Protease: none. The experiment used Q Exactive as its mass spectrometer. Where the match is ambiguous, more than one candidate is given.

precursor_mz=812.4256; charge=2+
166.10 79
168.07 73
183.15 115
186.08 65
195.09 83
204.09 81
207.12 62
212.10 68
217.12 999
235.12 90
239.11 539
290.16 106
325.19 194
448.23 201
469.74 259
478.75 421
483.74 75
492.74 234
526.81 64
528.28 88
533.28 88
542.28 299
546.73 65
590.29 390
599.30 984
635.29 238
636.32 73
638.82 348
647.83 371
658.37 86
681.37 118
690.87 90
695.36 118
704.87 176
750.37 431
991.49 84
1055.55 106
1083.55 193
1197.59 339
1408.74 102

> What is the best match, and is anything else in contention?
HTLFHNPHVNPLPT
Assignment confidence: 99%

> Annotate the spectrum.
y2 217.12, b2 239.11, b5 636.32, b6 750.37, b8^2 492.74, b9 1083.55, b9^2 542.28, b10 1197.59, b10^2 599.30, b11^2 647.83, b8-H2O^2 483.74, b9-H2O^2 533.28, b10-H2O^2 590.29, b11-H2O^2 638.82, b12-H2O^2 695.36, a9 1055.55, internal PH-CO 207.12, internal NP 212.10, internal PH 235.12, internal NPL 325.19, internal NPHV 448.23, internal PHVNPL 658.37

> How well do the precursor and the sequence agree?
Since the calculated m/z is 812.4232, the error works out to +3.0 ppm.

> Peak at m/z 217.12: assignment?
The identity of the m/z 217.12 peak is y2: the last 2 residues (PT), charge 1+.

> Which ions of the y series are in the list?
y2.

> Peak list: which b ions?
b2, b5, b6, b8, b9, b10 and b11.